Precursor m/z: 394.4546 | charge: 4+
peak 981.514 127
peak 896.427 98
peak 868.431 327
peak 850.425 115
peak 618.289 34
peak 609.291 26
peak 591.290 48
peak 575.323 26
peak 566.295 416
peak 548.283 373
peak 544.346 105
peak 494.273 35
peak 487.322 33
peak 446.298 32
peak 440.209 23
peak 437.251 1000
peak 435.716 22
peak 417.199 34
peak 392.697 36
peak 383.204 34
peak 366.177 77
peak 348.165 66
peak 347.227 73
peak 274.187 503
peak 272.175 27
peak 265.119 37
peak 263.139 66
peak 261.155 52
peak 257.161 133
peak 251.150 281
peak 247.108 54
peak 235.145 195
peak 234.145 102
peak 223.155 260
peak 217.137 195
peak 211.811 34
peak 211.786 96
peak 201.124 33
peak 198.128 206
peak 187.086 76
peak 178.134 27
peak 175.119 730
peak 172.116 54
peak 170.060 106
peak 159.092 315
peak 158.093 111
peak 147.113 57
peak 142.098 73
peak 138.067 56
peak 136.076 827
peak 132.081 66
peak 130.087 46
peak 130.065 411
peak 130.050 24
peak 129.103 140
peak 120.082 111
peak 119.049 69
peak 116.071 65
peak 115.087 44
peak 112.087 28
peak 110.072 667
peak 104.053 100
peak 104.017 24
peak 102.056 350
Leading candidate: HLDKDTWIEYVR [0.99]
PTMs: none | Elemental formula: C72H107N19O21 | Theoretical neutral mass: 1573.7889 Da | Explained intensity: 69% | Backbone bonds with an ion: 8 of 11 | Protein's organism: Bacillus subtilis | Order not fixed by the main ion series: H1-L2, D5-W7
Ion assignments:
102.056: Imm-E
110.072: Imm-H
112.087: Imm-R-NH3
136.076: Imm-Y
158.093: y1-NH3
159.092: Imm-W
175.119: y1
223.155: a2
235.145: internal YV-CO
251.150: b2
257.161: y2-NH3
263.139: internal YV
274.187: y2
348.165: b3-H2O
366.177: b3
437.251: y3
440.209: b7-NH3^2
494.273: b4
548.283: y4-H2O
566.295: y4
591.290: b5-H2O
868.431: a7
896.427: b7

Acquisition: Species sampled: Bacillus subtilis subsp. subtilis str. 168. The peptides result from digestion with trypsin. The spectra were recorded on Q Exactive.